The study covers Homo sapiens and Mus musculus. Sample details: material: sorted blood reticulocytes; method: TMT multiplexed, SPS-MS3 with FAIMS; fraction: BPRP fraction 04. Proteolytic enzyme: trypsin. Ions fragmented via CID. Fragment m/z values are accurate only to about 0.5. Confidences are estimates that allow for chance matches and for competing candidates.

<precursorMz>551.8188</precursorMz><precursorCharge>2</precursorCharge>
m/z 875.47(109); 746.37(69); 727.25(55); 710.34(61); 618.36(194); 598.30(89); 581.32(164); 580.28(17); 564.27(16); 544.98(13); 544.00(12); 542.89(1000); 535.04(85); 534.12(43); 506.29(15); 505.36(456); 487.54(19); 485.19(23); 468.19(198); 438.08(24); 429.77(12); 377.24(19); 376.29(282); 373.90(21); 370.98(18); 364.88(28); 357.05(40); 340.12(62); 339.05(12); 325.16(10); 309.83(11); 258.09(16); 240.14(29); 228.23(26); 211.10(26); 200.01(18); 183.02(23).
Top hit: QVEQLEK[+229.1629]
How sure: 0.99
Mods: a TMT 6/10/11-plex tag on K7
Elemental formula: C45[13C]4H84N11[15N]O16
Intensity explained: 89%
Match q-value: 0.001
Precursor neutral mass: 1101.623 Da
Order not fixed by the main ion series: Q1-V2
Matched peaks: b(2)-NH3 at 211.10; b(2) at 228.23; b(3)-NH3 at 340.12; b(3) at 357.05; y(4)-H2O++ at 364.88; y(4)++ at 373.90; y(1) at 376.29; y(1) iso1 at 377.24; b(4)-NH3 at 468.19; b(4) at 485.19; y(2) at 505.36; y(2) iso1 at 506.29; p-H2O++ at 542.89; b(5)-H2O at 580.28; b(5)-NH3 at 581.32; b(5) at 598.30; y(3) at 618.36; b(6)-NH3 at 710.34; b(6) at 727.25; y(4) at 746.37; y(5) at 875.47